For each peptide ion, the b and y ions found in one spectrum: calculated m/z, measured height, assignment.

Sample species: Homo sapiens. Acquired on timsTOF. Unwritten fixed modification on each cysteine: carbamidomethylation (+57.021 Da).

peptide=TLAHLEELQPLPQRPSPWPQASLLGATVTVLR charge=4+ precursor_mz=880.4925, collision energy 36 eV
387.271 117 y3
488.319 298 y4
521.835 432 y10²⁺
566.803 672 b10²⁺
587.388 333 y5
623.346 380 b11²⁺
664.898 409 y13²⁺
665.362 70 b6
688.435 275 y6
713.425 614 y14²⁺
759.472 292 y7
806.464 467 y15²⁺
813.952 391 b14²⁺
816.494 999 y8
905.994 456 b16²⁺
907.488 240 b8
929.578 397 y9
1035.547 549 b9
1047.560 876 b18²⁺
1137.640 579 y21²⁺
1160.116 596 b20²⁺
1295.693 280 b23²⁺
1328.790 216 y13

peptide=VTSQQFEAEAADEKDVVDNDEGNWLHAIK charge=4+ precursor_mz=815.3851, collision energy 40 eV
331.234 707 y3
416.214 362 b4
468.293 760 y4
544.273 601 b5
591.799 362 y10²⁺
648.820 787 y11²⁺
691.341 469 b6
706.334 999 y12²⁺
767.456 416 y6
820.384 327 b7
862.916 946 y15²⁺
891.421 292 b8
924.437 575 b17²⁺
926.963 610 y16²⁺
938.521 318 y8
1048.998 504 y18²⁺
1067.563 389 y9
1084.516 407 y19²⁺
1120.035 521 y20²⁺
1182.590 955 y10
1184.556 557 y21²⁺
1220.075 521 y22²⁺
1296.633 292 y11

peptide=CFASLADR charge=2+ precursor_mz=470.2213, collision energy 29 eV
308.106 682 b2
379.143 346 b3
474.267 196 y4
561.299 733 y5
632.336 999 y6
650.297 346 b6
779.405 654 y7

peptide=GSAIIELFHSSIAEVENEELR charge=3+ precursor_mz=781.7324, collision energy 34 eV
329.182 655 b4
444.725 930 y7²⁺
628.338 999 b12²⁺
660.331 250 y5
789.374 293 y6
888.442 465 y7
951.466 525 y16²⁺
1008.008 500 y17²⁺
1064.550 491 y18²⁺
1088.522 586 y9
1326.705 95 b13

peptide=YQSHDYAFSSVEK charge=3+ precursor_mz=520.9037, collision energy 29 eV
316.127 720 b5²⁺
375.224 154 y3
397.659 999 b6²⁺
462.256 632 y4
516.220 404 b4
549.288 478 y5
550.228 492 b9²⁺
591.775 463 y10²⁺
631.247 419 b5
635.291 838 y11²⁺
696.356 970 y6
767.393 272 y7
865.348 132 b7
930.457 154 y8
1045.484 367 y9
1182.543 66 y10

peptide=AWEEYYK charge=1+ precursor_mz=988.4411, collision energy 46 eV
387.166 588 b3
473.239 477 y3
516.209 581 b4
602.282 522 y4
679.272 999 b5
731.325 438 y5
842.336 294 b6

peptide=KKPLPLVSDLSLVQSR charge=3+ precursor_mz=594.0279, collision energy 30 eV
390.210 999 y3
489.278 476 y4
602.362 476 y5
689.394 728 y6
776.539 616 b7
802.478 579 y7
803.482 215 b15²⁺
978.598 551 b9
1004.537 345 y9

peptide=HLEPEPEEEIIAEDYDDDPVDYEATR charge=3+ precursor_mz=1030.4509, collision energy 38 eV
276.167 468 y2
347.204 376 y3
352.174 560 b6²⁺
380.193 203 b3
475.733 483 y8²⁺
476.246 700 y4
477.246 787 b4
481.217 348 b8²⁺
533.246 275 y9²⁺
545.738 492 b9²⁺
602.280 898 b10²⁺
606.288 680 b5
639.310 502 y5
658.822 999 b11²⁺
694.341 657 b12²⁺
729.805 560 y12²⁺
754.337 627 y6
758.862 599 b13²⁺
787.318 381 y13²⁺
816.375 488 b14²⁺
832.384 294 b7
851.839 43 y14²⁺
887.358 290 y15²⁺
897.907 338 b15²⁺
943.900 574 y16²⁺
950.458 555 y8
955.421 314 b16²⁺
961.426 299 b8
1000.442 478 y17²⁺
1012.934 642 b17²⁺
1065.485 299 y9
1070.448 251 b18²⁺
1090.469 550 b9
1118.974 444 b19²⁺
1180.512 53 y10
1203.553 473 b10
1226.021 488 b21²⁺
1295.539 309 y11
1316.637 299 b11
1372.074 285 b23²⁺
1387.674 212 b12
1407.593 381 b24²⁺
1458.117 179 b25²⁺
1458.602 227 y12
1516.717 193 b13
1573.629 193 y13
1631.744 111 b14
1702.672 150 y14